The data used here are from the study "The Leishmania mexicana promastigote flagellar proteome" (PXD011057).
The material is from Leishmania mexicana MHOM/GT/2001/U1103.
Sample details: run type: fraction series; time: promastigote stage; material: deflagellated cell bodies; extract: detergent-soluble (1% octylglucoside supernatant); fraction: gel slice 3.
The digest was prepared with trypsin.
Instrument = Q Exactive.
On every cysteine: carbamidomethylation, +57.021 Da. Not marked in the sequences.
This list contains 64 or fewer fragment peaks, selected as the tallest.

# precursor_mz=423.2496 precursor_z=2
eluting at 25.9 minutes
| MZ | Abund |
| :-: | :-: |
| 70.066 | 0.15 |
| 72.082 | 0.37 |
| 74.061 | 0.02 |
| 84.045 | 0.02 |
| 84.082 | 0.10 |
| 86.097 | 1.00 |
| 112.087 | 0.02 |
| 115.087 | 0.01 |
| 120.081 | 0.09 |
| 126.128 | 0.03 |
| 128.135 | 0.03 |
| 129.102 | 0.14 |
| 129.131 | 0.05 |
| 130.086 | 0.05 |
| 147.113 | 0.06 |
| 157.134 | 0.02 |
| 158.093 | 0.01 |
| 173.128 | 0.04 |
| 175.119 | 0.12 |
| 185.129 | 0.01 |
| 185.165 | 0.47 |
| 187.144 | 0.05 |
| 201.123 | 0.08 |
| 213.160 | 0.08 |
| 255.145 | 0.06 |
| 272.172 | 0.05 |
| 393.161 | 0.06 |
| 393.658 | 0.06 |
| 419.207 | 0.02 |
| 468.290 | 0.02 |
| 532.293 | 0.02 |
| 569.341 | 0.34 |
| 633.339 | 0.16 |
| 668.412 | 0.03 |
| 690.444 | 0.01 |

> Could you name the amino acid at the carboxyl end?
It is arginine (R).

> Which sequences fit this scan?
- LVTLM(ox)PR (confident, 99%)

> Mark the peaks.
70.066 [P immonium], 72.082 [V immonium], 74.061 [T immonium], 86.097 [L/I immonium], 112.087 [R-NH3 immonium], 158.093 [y1-NH3], 173.128 [internal VT-CO], 175.119 [y1], 185.165 [a2], 201.123 [internal VT], 213.160 [b2], 255.145 [y2-NH3], 272.172 [y2], 419.207 [y3], 468.290 [y4-CH4SO], 532.293 [y4], 569.341 [y5-CH4SO], 633.339 [y5], 668.412 [y6-CH4SO]

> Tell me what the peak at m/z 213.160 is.
The annotation at m/z 213.160 is b2, which stands for the first 2 residues (LV), charge 1+.

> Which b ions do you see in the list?
b2.

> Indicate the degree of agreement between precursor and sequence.
The error is +0.7 ppm, given a calculated m/z of 423.2493.

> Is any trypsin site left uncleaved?
It has none.